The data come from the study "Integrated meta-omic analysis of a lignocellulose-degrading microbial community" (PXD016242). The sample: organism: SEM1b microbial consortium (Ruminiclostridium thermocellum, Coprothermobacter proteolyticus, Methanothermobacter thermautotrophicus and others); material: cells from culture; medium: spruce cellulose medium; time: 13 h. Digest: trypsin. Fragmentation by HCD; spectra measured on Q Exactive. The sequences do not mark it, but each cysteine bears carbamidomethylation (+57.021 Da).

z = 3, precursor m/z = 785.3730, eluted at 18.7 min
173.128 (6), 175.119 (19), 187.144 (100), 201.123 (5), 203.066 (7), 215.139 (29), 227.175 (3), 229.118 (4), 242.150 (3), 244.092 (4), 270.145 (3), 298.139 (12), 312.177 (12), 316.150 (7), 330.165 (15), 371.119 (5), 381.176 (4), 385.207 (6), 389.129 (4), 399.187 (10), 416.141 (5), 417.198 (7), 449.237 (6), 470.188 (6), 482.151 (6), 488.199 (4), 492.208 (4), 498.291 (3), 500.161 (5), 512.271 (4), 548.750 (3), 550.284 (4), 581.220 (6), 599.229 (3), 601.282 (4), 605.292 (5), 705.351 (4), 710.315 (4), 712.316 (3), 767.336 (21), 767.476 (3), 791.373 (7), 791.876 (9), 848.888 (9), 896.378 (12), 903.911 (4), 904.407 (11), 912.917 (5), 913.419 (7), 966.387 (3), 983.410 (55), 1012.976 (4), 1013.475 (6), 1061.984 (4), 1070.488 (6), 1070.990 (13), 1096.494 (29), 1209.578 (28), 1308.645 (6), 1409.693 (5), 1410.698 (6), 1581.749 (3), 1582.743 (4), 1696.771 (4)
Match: TLDSLQDGDTVLISEGCTHHR - 99%
PTMs: only the fixed ones
Molecular formula: C96H156N30O37S
Monoisotopic mass: 2353.0968 Da
Precursor error: +0.1 ppm
Explained intensity: 90%
Cleavages seen: 18 of 20
Species: Acetivibrio thermocellus
Precursor neutral mass: 2353.097 Da
Order taken from the database: T1-L2, G8-D9
Ions assigned: 173.128 internal SL-CO, 175.119 y1, 187.144 a2, 201.123 internal SL, 203.066 internal DS, 215.139 b2, 227.175 internal LI, 229.118 internal LD, 242.150 internal LQ, 244.092 internal QD, 298.139 internal LDS-H2O, 312.177 y2, 316.150 internal LDS, 330.165 b3, 389.129 internal DGDT, 399.187 b4-H2O, 416.141 internal QDGD, 417.198 b4, 449.237 y3, 492.208 y8++, 512.271 b5-H2O, 548.750 y9++, 550.284 y4, 605.292 y10++, 705.351 y12++, 710.315 y5, 767.336 y6, 791.373 y14++, 791.876 y14++ 13C, 848.888 y15++, 896.378 y7, 903.911 y16-H2O++, 904.407 y16-NH3++, 912.917 y16++, 913.419 y16++ 13C, 966.387 y8-NH3, 983.410 y8, 1012.976 y18++, 1013.475 y18++ 13C, 1061.984 y19-NH3++, 1070.488 y19++, 1070.990 y19++ 13C, 1096.494 y9, 1209.578 y10, 1308.645 y11, 1409.693 y12, 1410.698 y12 13C, 1581.749 y14, 1582.743 y14 13C, 1696.771 y15